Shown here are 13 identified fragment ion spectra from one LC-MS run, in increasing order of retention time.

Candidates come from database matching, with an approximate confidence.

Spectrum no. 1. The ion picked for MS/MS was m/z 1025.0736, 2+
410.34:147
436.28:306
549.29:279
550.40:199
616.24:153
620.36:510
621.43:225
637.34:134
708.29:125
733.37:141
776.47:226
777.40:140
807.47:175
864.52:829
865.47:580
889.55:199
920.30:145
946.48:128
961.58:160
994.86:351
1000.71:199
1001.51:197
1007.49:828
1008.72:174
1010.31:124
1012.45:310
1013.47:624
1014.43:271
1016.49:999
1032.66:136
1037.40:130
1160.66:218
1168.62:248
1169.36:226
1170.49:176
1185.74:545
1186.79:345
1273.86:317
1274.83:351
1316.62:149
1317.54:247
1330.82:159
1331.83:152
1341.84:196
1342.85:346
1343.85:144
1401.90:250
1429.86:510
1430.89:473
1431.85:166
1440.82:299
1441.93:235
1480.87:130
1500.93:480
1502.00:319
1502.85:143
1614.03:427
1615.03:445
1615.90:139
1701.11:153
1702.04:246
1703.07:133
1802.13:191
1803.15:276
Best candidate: SASYTVVRPAQLGVALSTTK [0.99]
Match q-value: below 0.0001; Protein match: Bifunctional short chain isoprenyl diphosphate synthase (H641_06438, U1FAX8); Precursor neutral mass: 2048.133 Da; Order not fixed by the main ion series: S1-A2, S3-V6, T19-K20
Peak assignments: y4 (436.28), y5 (549.29), y6 (620.36), y8 (776.47), y9 (889.55), y12 (1185.74), y13 (1341.84), y14 (1440.82), y18^2+ (946.48), b7 (708.29), b8 (864.52), b9 (961.58), b10 (1032.66), b11 (1160.66), b12 (1273.86), b13 (1330.82), b14 (1429.86), b15 (1500.93), b16 (1614.03), b16^2+ (807.47), b17 (1701.11), b18 (1802.13), y10-17 (1000.71), y12-17 (1168.62), precursor-18^2+ (1016.49), y6 isotope (621.43), y8 isotope (777.40), b8 isotope (865.47), y12 isotope (1186.79), b13 isotope (1331.83), b14 isotope (1430.89), y14 isotope (1441.93), b15 isotope (1502.00), b16 isotope (1615.03)

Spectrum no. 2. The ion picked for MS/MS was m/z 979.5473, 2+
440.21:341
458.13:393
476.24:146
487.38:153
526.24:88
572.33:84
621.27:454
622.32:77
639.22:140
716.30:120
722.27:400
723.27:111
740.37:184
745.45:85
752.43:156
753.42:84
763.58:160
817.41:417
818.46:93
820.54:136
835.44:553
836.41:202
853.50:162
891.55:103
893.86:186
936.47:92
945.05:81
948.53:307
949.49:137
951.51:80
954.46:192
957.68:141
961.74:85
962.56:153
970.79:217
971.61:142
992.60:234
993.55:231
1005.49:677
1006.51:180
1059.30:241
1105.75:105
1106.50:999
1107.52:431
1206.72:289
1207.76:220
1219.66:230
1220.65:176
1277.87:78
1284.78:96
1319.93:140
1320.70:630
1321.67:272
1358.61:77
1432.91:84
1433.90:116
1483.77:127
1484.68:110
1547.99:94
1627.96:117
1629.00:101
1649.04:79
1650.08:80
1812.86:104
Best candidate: TAHTDLLTITQYLRPSK [0.90]
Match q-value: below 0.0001; Protein match: Lipoyl synthase (lipA, U1F8L6); Precursor neutral mass: 1957.080 Da; Order not fixed by the main ion series: T1-H3, P15-K17
Peak assignments: y4 (487.38), y6 (763.58), y7 (891.55), y8 (992.60), y9 (1105.75), y10 (1206.72), y11 (1319.93), y12 (1432.91), y13 (1547.99), y14 (1649.04), b5 (526.24), b6 (639.22), b7 (752.43), b8 (853.50), b12 (1358.61), b14 (1627.96), y6-18 (745.45), b6-18 (621.27), b8-18 (835.44), b9-18 (948.53), precursor-18^2+ (970.79), b6-18 isotope (622.32), b7 isotope (753.42), b8-18 isotope (836.41), b9-18 isotope (949.49), y10 isotope (1207.76), b14 isotope (1629.00), y14 isotope (1650.08)

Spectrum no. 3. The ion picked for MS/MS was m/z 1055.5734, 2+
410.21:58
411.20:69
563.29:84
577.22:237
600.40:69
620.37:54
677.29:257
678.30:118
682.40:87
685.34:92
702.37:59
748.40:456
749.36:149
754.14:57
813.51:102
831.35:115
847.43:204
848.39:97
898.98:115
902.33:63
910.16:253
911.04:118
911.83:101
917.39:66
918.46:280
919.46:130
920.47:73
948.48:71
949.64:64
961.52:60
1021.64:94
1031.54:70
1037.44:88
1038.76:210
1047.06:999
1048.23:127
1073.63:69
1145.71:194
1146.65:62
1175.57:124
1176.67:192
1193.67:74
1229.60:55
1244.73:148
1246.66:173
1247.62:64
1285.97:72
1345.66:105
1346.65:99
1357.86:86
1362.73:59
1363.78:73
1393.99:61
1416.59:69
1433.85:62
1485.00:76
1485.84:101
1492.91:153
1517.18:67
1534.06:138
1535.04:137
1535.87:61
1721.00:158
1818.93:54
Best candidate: QADIVVGAAGRPGLIDADMIK [0.90]
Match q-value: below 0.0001; Precursor neutral mass: 2109.132 Da; Order not fixed by the main ion series: Q1-D3, I4-V6, G7-A9, G10-R11, P12-G13, L14-D16, A17-K21
Peak assignments: y5 (577.22), y8 (918.46), y12 (1285.97), y15 (1485.00), y18^2+ (898.98), b11 (1038.76), b16 (1534.06), b4-18 (410.21), b4-17 (411.20), b11-17 (1021.64), b13-17 (1175.57), precursor-18^2+ (1047.06), y8 isotope (919.46), b16 isotope (1535.04)

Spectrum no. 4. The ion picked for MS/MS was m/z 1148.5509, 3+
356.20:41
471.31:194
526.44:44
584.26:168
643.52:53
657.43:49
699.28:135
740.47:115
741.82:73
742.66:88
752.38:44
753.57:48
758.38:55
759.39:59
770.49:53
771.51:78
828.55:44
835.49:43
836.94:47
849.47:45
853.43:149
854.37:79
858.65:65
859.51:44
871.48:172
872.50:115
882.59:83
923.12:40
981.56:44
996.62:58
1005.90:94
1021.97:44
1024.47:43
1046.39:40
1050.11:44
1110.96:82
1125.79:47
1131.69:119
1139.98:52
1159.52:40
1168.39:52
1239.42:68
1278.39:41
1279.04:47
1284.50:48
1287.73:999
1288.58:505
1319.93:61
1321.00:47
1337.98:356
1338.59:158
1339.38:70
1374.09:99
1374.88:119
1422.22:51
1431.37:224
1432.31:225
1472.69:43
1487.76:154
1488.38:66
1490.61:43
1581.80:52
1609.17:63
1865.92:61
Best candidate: DILELDATPAANEVQC(cam)GWGANHSIHAAQEAVR [0.90]
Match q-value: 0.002; Protein match: S-ribosylhomocysteine lyase (luxS, A0A9X5LUC6); Precursor neutral mass: 3442.631 Da; Order not fixed by the main ion series: D1-E4, L5-D6, P9-N12, E13-V14, Q15-R32
Peak assignments: y18^2+ (996.62), y20^2+ (1110.96), y24^3+ (858.65), y25^2+ (1337.98), b4 (471.31), b6 (699.28), b7 (770.49), b8 (871.48), b7-18 (752.38), b8-18 (853.43), b5 or y5-18 (584.26), b8-18 isotope (854.37), b8 isotope (872.50)

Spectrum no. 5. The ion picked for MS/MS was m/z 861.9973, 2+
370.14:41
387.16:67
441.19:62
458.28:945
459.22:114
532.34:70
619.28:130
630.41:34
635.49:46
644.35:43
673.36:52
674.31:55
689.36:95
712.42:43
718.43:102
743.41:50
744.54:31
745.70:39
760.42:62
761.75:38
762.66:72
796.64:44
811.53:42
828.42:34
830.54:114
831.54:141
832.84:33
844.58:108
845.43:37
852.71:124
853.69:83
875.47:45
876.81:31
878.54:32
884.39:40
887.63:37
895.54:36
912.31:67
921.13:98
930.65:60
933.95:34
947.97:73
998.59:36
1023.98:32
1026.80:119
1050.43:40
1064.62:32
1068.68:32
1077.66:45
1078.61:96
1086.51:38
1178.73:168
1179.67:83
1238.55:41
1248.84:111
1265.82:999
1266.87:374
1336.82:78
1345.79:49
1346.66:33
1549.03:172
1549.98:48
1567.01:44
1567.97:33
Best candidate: RVLGTGLGLLGIDAPDR [0.90]
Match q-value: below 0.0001; Protein match: Arginine--tRNA ligase (argS, A0A9X5LTM4); Precursor neutral mass: 1721.980 Da; Order not fixed by the main ion series: V2-L7, G8-L10, G11-D13, P15-D16
Peak assignments: y3 (387.16), y4 (458.28), y7 (743.41), y10 (1026.80), y16 (1567.01), b13 (1265.82), b16 (1549.03), y3-17 (370.14), y4-17 (441.19), y12-18 (1178.73), b13-17 (1248.84), precursor-18^2+ (852.71), y4 isotope (459.22), y7 isotope (744.54), y12-18 isotope (1179.67), b13 isotope (1266.87), y16 isotope (1567.97)

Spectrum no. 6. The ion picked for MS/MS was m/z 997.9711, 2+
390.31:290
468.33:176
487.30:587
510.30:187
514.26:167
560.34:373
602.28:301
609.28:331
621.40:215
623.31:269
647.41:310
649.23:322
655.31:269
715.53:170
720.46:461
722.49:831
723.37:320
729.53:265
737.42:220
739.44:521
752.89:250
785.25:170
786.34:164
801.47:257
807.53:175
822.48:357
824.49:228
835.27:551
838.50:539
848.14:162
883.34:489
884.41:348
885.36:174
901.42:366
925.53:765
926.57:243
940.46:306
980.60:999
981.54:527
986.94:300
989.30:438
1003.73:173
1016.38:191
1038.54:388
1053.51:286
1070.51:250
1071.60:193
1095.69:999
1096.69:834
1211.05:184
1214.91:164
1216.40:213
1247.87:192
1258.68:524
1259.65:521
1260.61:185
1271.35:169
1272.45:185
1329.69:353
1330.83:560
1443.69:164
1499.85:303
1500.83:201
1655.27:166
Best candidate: AM(ox)NYGLAYGLSDYGLSQR [0.99]
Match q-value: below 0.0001; Protein match: DNA polymerase I (polA, U1FAR7); Precursor neutral mass: 1993.928 Da; Order not fixed by the main ion series: A1-Y4, G5-L6, D12-Y13, G14-L15, S16-R18
Peak assignments: y3 (390.31), y5 (560.34), y7 (838.50), y8 (925.53), y9 (1038.54), y10 (1095.69), y11 (1258.68), y12 (1329.69), y14 (1499.85), b7 (737.42), b10 (1070.51), b6-17 (649.23), b8-17 (883.34), b9-17 (940.46), b10-17 (1053.51), a4 (468.33), precursor-18^2+ (989.30), b8-17 isotope (884.41), y8 isotope (926.57), b10 isotope (1071.60), y10 isotope (1096.69), y11 isotope (1259.65), y14 isotope (1500.83)

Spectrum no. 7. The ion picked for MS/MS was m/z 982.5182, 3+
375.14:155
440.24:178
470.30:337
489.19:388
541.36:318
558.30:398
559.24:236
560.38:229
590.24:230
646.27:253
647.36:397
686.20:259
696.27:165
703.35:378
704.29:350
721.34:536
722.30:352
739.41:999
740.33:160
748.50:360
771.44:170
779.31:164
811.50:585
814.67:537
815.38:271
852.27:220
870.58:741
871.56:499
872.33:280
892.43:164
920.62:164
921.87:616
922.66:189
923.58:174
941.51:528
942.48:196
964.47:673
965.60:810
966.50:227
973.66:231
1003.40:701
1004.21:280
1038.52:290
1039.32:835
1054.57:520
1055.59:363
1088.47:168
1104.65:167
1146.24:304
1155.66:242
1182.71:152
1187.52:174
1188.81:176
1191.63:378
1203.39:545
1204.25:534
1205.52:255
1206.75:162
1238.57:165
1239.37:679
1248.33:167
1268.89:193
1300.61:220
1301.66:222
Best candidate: VEQLADDVAYTLPSYDLLKPGSVPQAR [0.90]
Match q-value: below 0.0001; Precursor neutral mass: 2944.533 Da; Order not fixed by the main ion series: V1-L4, P13-K19, P20-S22, V23-R27
Peak assignments: y8 (811.50), y15^2+ (814.67), y17^2+ (921.87), y18^2+ (1003.40), y19^2+ (1038.52), y20^2+ (1088.47), y22^2+ (1203.39), b4 (470.30), b5 (541.36), b7 (771.44), b8 (870.58), b9 (941.51), b10 (1104.65), b11 (1205.52), b22^2+ (1188.81), b11-18 (1187.52), b12-18 (1300.61), b12-17 (1301.66), b23^2+ or y23^2+ (1238.57), b8 isotope (871.56), b9 isotope (942.48)

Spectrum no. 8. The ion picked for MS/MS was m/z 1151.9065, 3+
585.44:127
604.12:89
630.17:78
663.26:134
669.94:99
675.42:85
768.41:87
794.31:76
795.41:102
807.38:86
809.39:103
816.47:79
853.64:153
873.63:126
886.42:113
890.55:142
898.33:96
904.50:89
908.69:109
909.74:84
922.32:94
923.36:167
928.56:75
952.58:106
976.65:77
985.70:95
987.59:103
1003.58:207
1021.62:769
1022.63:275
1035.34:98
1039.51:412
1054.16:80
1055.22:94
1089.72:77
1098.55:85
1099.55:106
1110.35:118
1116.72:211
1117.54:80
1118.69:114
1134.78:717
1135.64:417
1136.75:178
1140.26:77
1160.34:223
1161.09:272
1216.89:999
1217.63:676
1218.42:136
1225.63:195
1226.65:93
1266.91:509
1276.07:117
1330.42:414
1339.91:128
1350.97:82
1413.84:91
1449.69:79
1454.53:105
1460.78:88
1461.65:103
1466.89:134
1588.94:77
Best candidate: LIFSSDMGAVLPDNPTEQAQLWSVNAHGADLR selected as M+1 [0.90]
Precursor neutral mass: 3452.698 Da (M+1 peak); Order not fixed by the main ion series: L1-D6, G8-V10, P12-D13, P15-T16, E17-A19, N25-R32
Peak assignments: y8 (853.64), y9 (952.58), y10 (1039.51), y11 (1225.63), y12^2+ (669.94), y13 (1466.89), y16^2+ (898.33), y19^2+ (1054.16), y21^2+ (1160.34), y22^2+ (1216.89), y25^2+ (1330.42), b6 (663.26), b7 (794.31), b10 (1021.62), b11 (1134.78), b14 (1460.78), y13-17 (1449.69), b9-18 (904.50), b10-18 (1003.58), b11-18 (1116.72), b10 isotope (1022.63), b11-18 isotope (1117.54), b11 isotope (1135.64), y11 isotope (1226.65)

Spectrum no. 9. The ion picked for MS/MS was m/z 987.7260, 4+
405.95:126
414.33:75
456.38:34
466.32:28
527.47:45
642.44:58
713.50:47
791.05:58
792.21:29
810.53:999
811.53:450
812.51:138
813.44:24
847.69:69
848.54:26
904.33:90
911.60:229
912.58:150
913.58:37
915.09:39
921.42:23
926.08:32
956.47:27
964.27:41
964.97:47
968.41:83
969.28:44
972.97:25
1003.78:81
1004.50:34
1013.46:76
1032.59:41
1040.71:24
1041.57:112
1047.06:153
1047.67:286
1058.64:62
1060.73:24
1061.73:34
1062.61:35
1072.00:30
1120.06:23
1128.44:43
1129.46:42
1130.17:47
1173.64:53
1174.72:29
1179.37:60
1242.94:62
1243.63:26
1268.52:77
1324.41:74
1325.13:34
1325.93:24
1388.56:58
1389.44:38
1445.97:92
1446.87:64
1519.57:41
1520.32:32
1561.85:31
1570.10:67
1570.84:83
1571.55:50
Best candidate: FGFTAYHVGDEVDAALLQADHPEYQDFTPADLPGIK [0.99]
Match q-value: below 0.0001; Protein match: Nucleotide sugar dehydrogenase (H641_03702, U1GK67); Precursor neutral mass: 3946.875 Da; Order not fixed by the main ion series: F1-A15, D20-Y24, P33-K36
Peak assignments: y4 (414.33), y5 (527.47), y6 (642.44), y7 (713.50), y8 (810.53), y8^2+ (405.95), y9 (911.60), y9^2+ (456.38), y10 (1058.64), y11 (1173.64), b15^2+ (791.05), b17^2+ (904.33), b18^2+ (968.41), b19^2+ (1003.78), b24^2+ (1324.41), b26^2+ (1445.97), b28^3+ (1047.06), y10-18 (1040.71), y10-17 (1041.57), y8 isotope (811.53), y9 isotope (912.58), y11 isotope (1174.72)

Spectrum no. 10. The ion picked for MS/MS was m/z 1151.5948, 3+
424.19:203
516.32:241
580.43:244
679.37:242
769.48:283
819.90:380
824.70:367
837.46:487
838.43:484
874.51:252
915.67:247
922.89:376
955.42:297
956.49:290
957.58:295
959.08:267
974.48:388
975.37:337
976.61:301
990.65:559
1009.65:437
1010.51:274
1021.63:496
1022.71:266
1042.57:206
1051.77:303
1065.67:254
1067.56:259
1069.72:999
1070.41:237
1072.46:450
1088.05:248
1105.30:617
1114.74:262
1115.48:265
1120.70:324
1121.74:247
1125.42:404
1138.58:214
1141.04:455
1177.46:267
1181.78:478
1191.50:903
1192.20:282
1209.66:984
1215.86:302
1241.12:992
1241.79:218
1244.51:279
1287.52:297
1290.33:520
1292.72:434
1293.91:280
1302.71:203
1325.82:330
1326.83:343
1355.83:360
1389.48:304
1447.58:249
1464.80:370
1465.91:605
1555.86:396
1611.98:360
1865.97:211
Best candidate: TELDDTQAVVTAAASGVADTGTIVLTHLADQGRR [0.90]
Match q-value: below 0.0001; Protein match: LUD domain-containing protein (L860_08660, A0A9X5LSF5); Precursor neutral mass: 3451.763 Da; Order not fixed by the main ion series: T1-E2, L3-Q7, A14-S15, G16-T20, G21-D30, Q31-R34
Peak assignments: y4 (516.32), y19^2+ (990.65), y21^2+ (1069.72), y22^2+ (1105.30), y23^2+ (1141.04), y24^2+ (1191.50), y25^2+ (1241.12), y26^2+ (1290.33), y27^2+ (1325.82), y32^2+ (1611.98), b8 (874.51), b10 (1072.46), b12 (1244.51), b20^2+ (959.08), b9-18 (955.42)

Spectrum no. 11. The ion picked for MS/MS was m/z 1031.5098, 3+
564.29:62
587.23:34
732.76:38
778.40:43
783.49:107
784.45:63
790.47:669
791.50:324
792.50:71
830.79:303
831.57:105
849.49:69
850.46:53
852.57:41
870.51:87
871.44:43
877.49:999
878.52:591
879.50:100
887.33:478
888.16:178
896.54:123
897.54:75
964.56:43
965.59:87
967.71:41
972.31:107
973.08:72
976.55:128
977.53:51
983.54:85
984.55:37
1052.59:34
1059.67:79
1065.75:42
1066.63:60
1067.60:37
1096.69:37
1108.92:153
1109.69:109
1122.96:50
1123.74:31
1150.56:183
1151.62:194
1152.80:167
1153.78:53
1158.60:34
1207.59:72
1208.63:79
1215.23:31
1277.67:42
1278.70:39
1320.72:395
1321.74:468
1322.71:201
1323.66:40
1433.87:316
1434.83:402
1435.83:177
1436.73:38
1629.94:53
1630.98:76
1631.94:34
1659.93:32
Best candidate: VIC(cam)EYLADWGILPVSVDDAVSPEGGQFR [0.90]
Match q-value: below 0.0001; Precursor neutral mass: 3091.508 Da; Order not fixed by the main ion series: V1-L6, P13-V14, S15-V16, D17-A19, P22-E23, G24-R28
Peak assignments: y5 (564.29), y7 (790.47), y8 (877.49), y9 (976.55), y12 (1277.67), y16 (1659.93), y16^2+ (830.79), y17^2+ (887.33), y19^2+ (972.31), b6 (778.40), b7 (849.49), b8 (964.56), b9 (1150.56), b10 (1207.59), b11 (1320.72), b12 (1433.87), b14 (1629.94), b20^2+ (1108.92), y7 isotope (791.50), y8 isotope (878.52), y9 isotope (977.53), y12 isotope (1278.70)

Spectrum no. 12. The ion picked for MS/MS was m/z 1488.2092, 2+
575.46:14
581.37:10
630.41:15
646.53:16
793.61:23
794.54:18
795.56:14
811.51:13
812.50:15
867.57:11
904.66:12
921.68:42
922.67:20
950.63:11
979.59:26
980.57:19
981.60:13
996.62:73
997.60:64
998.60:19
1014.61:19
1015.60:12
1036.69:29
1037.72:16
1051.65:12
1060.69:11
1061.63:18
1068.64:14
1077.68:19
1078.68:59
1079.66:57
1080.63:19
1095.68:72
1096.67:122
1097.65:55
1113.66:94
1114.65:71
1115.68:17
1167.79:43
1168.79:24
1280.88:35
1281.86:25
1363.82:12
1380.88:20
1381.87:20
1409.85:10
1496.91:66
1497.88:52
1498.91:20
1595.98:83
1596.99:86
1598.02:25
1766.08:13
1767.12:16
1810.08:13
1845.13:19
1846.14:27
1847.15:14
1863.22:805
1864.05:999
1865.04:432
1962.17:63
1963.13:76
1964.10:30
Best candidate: ETANSYYNAVPGIVSEIMDQFAELTGR [0.99]
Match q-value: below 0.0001; Precursor neutral mass: 2974.404 Da; Order not fixed by the main ion series: E1-A9, P11-I13, E16-I17, E23-R27
Peak assignments: y5 (575.46), y6 (646.53), y7 (793.61), y8 (921.68), y9 (1036.69), y10 (1167.79), y12 (1409.85), y13 (1496.91), y14 (1595.98), y17 (1863.22), y18 (1962.17), b10 (1113.66), b13 (1380.88), y17-17 (1846.14), b7-17 (812.50), b9-18 (996.62), b10-18 (1095.68), b10-17 (1096.67), y8 isotope (922.67), y9 isotope (1037.72), b10-17 isotope (1097.65), b10 isotope (1114.65), y10 isotope (1168.79), b13 isotope (1381.87), y13 isotope (1497.88), y14 isotope (1596.99), y17-17 isotope (1847.15), y17 isotope (1864.05), y18 isotope (1963.13)

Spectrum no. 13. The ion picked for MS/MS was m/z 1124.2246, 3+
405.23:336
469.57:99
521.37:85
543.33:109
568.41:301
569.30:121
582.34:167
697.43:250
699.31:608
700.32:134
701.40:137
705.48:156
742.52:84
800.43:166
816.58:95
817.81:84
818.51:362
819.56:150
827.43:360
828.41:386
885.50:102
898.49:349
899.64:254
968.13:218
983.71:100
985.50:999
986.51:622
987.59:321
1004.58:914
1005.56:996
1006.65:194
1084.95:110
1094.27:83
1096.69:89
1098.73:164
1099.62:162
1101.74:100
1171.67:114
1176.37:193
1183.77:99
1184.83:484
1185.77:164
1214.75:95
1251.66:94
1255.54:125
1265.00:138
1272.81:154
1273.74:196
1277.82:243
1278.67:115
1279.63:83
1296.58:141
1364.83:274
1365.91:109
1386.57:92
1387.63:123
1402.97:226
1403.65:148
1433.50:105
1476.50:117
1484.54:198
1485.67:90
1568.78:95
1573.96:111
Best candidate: EVFLTDLWPSAAEIAEIVNSSISAQMYTER [0.99]
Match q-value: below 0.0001; Protein match: Aconitate hydratase (acnA, U1GJL3); Precursor neutral mass: 3369.652 Da; Order not fixed by the main ion series: E1-D6, S10-V18, N19-S21, T28-R30
Peak assignments: y3 (405.23), y4 (568.41), y5 (699.31), y6 (827.43), y7 (898.49), y8 (985.50), y9 (1098.73), y12 (1386.57), b6 (705.48), b7 (818.51), b8 (1004.58), b9 (1101.74), b24^2+ (1272.81), b7-18 (800.43), y4 isotope (569.30), y5 isotope (700.32), b7 isotope (819.56), y7 isotope (899.64), y8 isotope (986.51)

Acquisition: Species: Cutibacterium granulosum DSM 20700. The proteins had been digested by trypsin. Measured on Orbitrap Fusion Lumos (CID). MS2 resolution: low (0.5 m/z tolerance).